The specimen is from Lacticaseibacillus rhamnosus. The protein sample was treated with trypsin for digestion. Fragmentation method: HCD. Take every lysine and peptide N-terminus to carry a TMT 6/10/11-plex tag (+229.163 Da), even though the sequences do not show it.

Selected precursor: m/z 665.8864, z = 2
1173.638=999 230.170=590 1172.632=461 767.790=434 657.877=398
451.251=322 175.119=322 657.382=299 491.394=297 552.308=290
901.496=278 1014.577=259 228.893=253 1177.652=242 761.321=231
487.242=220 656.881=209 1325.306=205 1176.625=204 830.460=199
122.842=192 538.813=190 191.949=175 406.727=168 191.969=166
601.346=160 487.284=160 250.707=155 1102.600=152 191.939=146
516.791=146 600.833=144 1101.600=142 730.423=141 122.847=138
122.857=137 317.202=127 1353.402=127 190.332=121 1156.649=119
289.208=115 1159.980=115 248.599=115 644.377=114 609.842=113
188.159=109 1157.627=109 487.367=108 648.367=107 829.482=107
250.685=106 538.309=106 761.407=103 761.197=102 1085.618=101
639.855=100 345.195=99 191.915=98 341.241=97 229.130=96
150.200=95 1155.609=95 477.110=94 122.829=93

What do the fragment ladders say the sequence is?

With a charge of 2+, the precursor at m/z 665.8864 amounts to 1329.758 Da as a neutral molecule.

y series, reading in from the C-terminus, initial value water plus a proton (19.018):
y1 175.119: +156.101 = R
y? 730.423: +555.304 = a stretch of undetermined residues
y? 829.482: +99.059 = V
Last y ion to whole peptide (MH+): 501.28 = a stretch of undetermined residues

b ladder, read from the N-terminal end, beginning with a proton (1.007):
b1 317.202: +316.195 = S with the terminal +229.16
b? 601.346: +284.144 = a gap that fits F + H, or Q + R (order open)
b? 830.460: +229.114 = a gap that fits Q + T (order open)
b? 901.496: +71.036 = A
b? 1014.577: +113.081 = L/I
b? 1085.618: +71.041 = A
b? 1156.649: +71.031 = A
Step from the final b ion to the whole peptide (MH+ - H2O): 156.11 = R

b 317.202 plus y 829.482 differs from the neutral mass plus two protons by 185.09 = a gap that fits A + N, or G + Q (order open)

From these steps alone: S[185.09]V[229.114]ALAAR. Read L as L or I.

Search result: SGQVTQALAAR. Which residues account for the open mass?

- GQ: calculated 185.080, observed 185.09
- TQ: calculated 229.106, observed 229.114
Calculated mass 1329.757 Da; observed 1329.758 Da.

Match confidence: 99%
Ion assignments:
- y1, 175.12
- y2-NH3, 229.13
- tag ion, 230.17
- a1, 289.21
- b1, 317.20
- b4, 601.35
- prec-H2O²⁺, 656.88
- prec-NH3²⁺, 657.38
- y7, 730.42
- y8, 829.48
- b6, 830.46
- b7, 901.50
- b8, 1014.58
- b9, 1085.62
- b10, 1156.65